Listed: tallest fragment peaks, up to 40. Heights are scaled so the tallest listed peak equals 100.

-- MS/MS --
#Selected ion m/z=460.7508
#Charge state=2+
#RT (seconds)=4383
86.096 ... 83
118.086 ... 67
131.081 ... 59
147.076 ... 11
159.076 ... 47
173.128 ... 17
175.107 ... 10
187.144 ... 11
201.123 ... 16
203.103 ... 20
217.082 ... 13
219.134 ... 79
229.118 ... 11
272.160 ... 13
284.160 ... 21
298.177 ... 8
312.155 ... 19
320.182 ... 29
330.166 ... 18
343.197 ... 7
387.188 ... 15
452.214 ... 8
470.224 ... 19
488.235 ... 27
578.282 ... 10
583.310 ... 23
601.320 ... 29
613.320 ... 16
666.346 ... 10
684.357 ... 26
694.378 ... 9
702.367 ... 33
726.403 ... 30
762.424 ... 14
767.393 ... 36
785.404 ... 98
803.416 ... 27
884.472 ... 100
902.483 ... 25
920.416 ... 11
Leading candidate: SALDTITTV (confidence 99%)
Mods: none
Precursor error: +0.9 ppm
Bond coverage: 7 of 8
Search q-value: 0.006
Protein: Kinesin-like protein KIF11 (KIF11, P52732)
Observed mass: 919.487 Da
Matched peaks:
- 86.096: Imm-L/I
- 118.086: y1
- 131.081: a2
- 159.076: b2
- 175.107: TT-CO internal
- 201.123: y2-H2O
- 203.103: TT internal
- 217.082: DT internal
- 219.134: y2
- 229.118: LD internal
- 272.160: b3
- 312.155: LDT-H2O internal
- 320.182: y3
- 330.166: LDT internal
- 387.188: b4
- 470.224: b5-H2O
- 488.235: b5
- 583.310: b6-H2O
- 601.320: b6
- 684.357: b7-H2O
- 702.367: b7
- 762.424: y7
- 785.404: b8-H2O
- 803.416: b8

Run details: The sample derives from Homo sapiens. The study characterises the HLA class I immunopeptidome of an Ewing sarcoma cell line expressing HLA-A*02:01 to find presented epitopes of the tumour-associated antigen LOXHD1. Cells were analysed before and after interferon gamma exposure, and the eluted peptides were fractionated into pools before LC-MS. Sample conditions: run type: fraction series; strain: SK-N-MC expressing HLA-A*02:01; material: cells; health: Ewing sarcoma; treatment: untreated; extract: HLA class I peptides (bb7.2 immunoprecipitation); fraction: 9. No protease was added before measurement. Data acquired on Orbitrap Fusion.